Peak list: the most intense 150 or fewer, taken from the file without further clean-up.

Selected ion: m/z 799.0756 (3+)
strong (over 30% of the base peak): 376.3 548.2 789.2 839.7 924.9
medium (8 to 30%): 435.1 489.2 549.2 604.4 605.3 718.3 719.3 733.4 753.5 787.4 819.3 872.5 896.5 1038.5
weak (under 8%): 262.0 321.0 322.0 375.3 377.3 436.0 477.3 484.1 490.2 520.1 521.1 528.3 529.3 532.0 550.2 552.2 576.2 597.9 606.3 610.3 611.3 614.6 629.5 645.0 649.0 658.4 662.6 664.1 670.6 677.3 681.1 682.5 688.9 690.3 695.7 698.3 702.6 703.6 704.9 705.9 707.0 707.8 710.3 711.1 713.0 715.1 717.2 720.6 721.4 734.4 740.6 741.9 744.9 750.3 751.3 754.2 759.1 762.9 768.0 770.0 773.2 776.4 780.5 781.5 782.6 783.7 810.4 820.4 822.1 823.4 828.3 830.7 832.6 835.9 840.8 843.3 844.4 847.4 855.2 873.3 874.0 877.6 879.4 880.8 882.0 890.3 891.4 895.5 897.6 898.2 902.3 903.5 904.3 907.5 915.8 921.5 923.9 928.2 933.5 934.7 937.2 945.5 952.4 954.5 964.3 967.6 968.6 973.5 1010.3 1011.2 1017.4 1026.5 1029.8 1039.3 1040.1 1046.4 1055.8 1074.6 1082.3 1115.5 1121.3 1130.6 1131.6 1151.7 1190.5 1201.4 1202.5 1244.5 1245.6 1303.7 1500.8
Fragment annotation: b2 = 321.0, y1 = 376.3, y1 iso1 = 377.3, b3 = 435.1, b3 iso1 = 436.0, y2 = 489.2, b4 = 548.2, b4 iso1 = 549.2, y3 = 604.4, b5 = 605.3, b5 iso1 = 606.3, b6 = 718.3, b6 iso1 = 719.3, y4 = 733.4, y4 iso1 = 734.4, y12^2+ = 753.5, y13^2+ = 789.2, b7 = 819.3, b7 iso1 = 820.4, y14^2+ = 839.7, b8-H2O = 872.5, y5 or b17^2+ = 896.5, y16^2+ = 924.9, y6 = 967.6, y6 iso1 = 968.6, y7 = 1038.5, y7 iso1 = 1039.3, y8 = 1151.7, b12 = 1244.5, b12 iso1 = 1245.6
Best hit: [Acetyl]-MM[Oxidation]NLGITADPAALAAYEDLK[TMT6plex] - low; [Acetyl]-M[Oxidation]MNLGITADPAALAAYEDLK[TMT6plex] - low
Localization is not certain.
Protein match: Cofilin (PAPYR_2165, A0ABQ8UTA7)
Protein positions: 1-20
Species: Paratrimastix pyriformis
Neutral mass: 2394.205 Da

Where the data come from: The biological material was derived from Paratrimastix pyriformis. Experimental condition: material: cells; tmt channels: differential centrifugation subcellular fractions (LOPIT). Protein digestion was performed with trypsin. Instrument = Orbitrap Fusion; fragmentation = CID. The fragment scans are low resolution (about ±0.5 m/z).